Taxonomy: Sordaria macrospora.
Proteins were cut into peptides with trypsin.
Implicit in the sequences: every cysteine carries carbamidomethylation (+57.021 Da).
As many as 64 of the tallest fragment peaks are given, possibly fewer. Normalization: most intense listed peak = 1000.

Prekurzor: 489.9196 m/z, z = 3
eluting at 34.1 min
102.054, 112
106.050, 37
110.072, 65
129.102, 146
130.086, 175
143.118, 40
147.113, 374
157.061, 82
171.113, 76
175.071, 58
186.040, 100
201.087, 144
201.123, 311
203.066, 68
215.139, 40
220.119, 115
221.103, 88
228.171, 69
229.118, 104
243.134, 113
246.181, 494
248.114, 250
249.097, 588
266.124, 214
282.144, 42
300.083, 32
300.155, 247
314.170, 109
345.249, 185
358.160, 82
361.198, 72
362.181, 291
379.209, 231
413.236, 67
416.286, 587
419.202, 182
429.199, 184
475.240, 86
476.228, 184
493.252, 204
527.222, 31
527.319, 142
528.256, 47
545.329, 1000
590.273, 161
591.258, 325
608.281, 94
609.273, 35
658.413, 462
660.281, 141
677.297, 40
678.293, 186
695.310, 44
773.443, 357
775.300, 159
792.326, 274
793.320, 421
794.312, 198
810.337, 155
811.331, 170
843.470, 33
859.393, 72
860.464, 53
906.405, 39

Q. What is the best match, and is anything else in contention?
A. QHIGGN[Deamidated]SDLEAVVK
P(correct): 0.99

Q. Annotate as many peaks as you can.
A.
147.113: y1+
246.181: y2+
345.249: y3+
416.286: y4+
545.329: y5+
658.413: y6+
773.443: y7+
860.464: y8+
266.124: b2+
379.209: b3+
493.252: b5+
608.281: b6+
695.310: b7+
810.337: b8+
129.102: y1-H2O+
130.086: y1-NH3+
228.171: y2-H2O+
527.319: y5-H2O+
248.114: b2-H2O+
249.097: b2-NH3+
361.198: b3-H2O+
362.181: b3-NH3+
419.202: b4-NH3+
475.240: b5-H2O+
476.228: b5-NH3+
590.273: b6-H2O+
677.297: b7-H2O+
792.326: b8-H2O+
143.118: internal IG-CO
171.113: internal IG
175.071: internal N[Deamidated]S-CO
201.087: internal EA
201.123: internal DL-CO
203.066: internal N[Deamidated]S
215.139: internal LE-CO
229.118: internal DL
243.134: internal LE
282.144: internal EAV-H2O
300.155: internal EAV
314.170: internal LEA
358.160: internal DLE
413.236: internal LEAV
429.199: internal DLEA
102.054: imm(E)
110.072: imm(H)

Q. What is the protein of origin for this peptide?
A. Glutaredoxin domain-containing protein (SMACR_03922, A0A8S9A1F4), residues 165 to 178.

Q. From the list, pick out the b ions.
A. b2, b3, b5, b6, b7 and b8.

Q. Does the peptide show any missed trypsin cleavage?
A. No missed cleavages.

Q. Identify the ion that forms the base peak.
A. The ion observed at m/z 545.329 is y5+. It represents the last 5 residues (EAVVK), charge 1+.